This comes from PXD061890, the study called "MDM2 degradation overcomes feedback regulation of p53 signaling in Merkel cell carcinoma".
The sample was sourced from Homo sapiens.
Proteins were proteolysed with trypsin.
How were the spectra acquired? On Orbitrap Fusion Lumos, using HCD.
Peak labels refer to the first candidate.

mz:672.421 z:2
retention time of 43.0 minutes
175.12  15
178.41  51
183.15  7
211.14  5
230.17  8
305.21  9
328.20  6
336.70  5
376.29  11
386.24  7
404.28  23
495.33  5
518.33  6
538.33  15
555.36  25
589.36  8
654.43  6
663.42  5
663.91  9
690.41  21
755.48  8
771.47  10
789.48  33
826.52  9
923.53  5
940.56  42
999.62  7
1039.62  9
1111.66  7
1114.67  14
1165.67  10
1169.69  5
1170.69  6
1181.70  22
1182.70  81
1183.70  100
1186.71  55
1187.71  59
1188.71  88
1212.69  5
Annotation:
175.12,y1+
555.36,y5+
654.43,y6+
755.48,y7+
826.52,y8+
940.56,y9+
404.28,b1+
518.33,b2+
589.36,b3+
690.41,b4+
789.48,b5+
999.62,b7+
328.20,y3-NH3+
538.33,y5-NH3+
923.53,y9-NH3+
771.47,b5-H2O+
376.29,a1+
663.42,parent-H2O++
663.91,parent-NH3++
305.21,whole tag
Likeliest peptide: [TMTpro]-VNATVPLLGR
Est. probability: 99%
Chemical formula: C54[13C]7H107N15[15N]2O16
Share of listed intensity explained: 33%
Bond coverage: 7 of 9